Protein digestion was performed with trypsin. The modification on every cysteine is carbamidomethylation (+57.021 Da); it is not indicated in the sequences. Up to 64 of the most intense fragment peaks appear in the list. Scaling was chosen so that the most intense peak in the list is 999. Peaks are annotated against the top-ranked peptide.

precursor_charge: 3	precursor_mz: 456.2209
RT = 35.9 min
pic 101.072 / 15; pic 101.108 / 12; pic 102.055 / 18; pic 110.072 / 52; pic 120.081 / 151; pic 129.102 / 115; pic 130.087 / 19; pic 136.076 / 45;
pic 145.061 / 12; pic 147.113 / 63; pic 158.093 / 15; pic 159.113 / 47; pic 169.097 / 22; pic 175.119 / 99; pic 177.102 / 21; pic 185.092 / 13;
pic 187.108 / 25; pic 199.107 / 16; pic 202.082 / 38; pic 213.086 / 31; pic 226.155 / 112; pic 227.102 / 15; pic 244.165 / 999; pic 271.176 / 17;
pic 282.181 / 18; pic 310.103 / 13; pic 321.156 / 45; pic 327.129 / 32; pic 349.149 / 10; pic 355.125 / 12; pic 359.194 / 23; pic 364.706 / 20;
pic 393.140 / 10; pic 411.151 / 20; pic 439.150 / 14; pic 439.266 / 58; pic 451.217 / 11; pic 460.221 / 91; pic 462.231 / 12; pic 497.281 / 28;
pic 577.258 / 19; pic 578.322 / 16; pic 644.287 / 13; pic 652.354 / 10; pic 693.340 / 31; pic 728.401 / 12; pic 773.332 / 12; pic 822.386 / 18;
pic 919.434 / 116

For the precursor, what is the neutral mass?
With 1.00728 as the proton mass, (m/z − 1.00728) × 3 = 1365.641 Da.

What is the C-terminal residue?
K, that is, lysine.

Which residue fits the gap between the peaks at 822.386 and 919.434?
With a residue mass of 97.053, proline (P) matches the gap of 97.048.

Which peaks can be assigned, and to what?
120.081 -> Imm-F | 919.434 -> y8 | 129.102 -> y1-H2O | 460.221 -> y8 2+ | 147.113 -> y1 | 159.113 -> a2 | 202.082 -> internal-SGG | 693.340 -> y6 | 187.108 -> b2 | 169.097 -> b2-H2O | 130.087 -> y1-NH3 | 822.386 -> y7 | 102.055 -> Imm-E | 578.322 -> y5 | 644.287 -> internal-PEDSSK | 101.108 -> Imm-K | 451.217 -> y8-H2O 2+ | 349.149 -> internal-SGGF

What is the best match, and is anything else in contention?
1) VSGGFPEDSSKEK	0.99